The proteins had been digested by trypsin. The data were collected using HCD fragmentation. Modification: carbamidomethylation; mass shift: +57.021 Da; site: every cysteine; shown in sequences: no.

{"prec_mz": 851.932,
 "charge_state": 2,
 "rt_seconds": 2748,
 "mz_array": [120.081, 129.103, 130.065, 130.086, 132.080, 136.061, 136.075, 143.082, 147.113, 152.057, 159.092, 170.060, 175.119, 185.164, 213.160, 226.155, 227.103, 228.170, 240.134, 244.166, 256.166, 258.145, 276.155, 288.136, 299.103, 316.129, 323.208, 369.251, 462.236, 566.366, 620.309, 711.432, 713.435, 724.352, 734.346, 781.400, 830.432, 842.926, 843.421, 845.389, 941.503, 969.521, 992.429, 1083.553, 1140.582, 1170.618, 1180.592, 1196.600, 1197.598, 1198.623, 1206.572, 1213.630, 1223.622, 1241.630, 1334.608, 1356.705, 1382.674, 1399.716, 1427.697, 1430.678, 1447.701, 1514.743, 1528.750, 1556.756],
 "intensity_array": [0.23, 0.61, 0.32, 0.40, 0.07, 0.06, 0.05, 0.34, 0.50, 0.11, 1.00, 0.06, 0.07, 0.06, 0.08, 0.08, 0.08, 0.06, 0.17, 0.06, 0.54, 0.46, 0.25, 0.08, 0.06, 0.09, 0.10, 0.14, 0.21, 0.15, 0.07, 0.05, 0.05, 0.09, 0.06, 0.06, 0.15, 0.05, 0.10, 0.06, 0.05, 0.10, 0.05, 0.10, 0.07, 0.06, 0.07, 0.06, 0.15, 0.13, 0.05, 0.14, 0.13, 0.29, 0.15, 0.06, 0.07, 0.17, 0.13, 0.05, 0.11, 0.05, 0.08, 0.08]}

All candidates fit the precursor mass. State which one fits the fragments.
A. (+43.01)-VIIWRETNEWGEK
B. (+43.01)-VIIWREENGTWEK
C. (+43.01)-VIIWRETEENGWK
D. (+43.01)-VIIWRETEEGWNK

B - (+43.01)-VIIWREENGTWEK.

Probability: 99%
What each peak is: {"y1-H2O": 129.103, "y1-NH3": 130.086, "b1": 143.082, "y1": 147.113, "immonium W": 159.092, "a2": 228.170, "b2": 256.166, "y2-H2O": 258.145, "y2": 276.155, "internal TW": 288.136, "internal WE": 316.129, "b3": 369.251, "y3": 462.236, "y5": 620.309, "b5": 711.432, "y11++": 724.352, "y6": 734.346, "p-H2O++": 842.926, "p-NH3++": 843.421, "y7-H2O": 845.389, "b7": 969.521, "y8": 992.429, "b8": 1083.553, "b9": 1140.582, "a10": 1213.630, "b10-H2O": 1223.622, "b10": 1241.630, "y10": 1334.608, "a11": 1399.716, "b11": 1427.697, "y11-NH3": 1430.678, "y11": 1447.701, "a12": 1528.750, "b12": 1556.756}